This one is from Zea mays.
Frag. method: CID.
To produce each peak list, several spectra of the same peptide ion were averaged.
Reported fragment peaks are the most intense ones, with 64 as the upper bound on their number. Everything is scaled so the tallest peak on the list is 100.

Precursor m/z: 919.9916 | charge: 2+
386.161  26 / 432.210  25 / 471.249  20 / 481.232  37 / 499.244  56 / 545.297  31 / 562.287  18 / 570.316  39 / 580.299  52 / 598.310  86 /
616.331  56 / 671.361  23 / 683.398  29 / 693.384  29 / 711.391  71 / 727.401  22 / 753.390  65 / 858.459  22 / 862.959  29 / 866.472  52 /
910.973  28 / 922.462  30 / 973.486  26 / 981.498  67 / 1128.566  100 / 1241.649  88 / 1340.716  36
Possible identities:
  GGPSSLVIFDIHALQER 99%
Calculated monoisotopic mass: 1837.9686 Da; Bonds covered: 11 of 16; Stretches of unproven order: P3-S5, Q15-R17
Fragment ions:
b5	386.161
y3	432.210
a6	471.249
b6-H2O	481.232
b6	499.244
y4	545.297
a7	570.316
b7-H2O	580.299
b7	598.310
y5	616.331
a8	683.398
b8-H2O	693.384
b8	711.391
y12²⁺	727.401
y6	753.390
b9	858.459
y15²⁺	862.959
y7	866.472
prec-H2O²⁺	910.973
b10	973.486
y8	981.498
y9	1128.566
y10	1241.649
y11	1340.716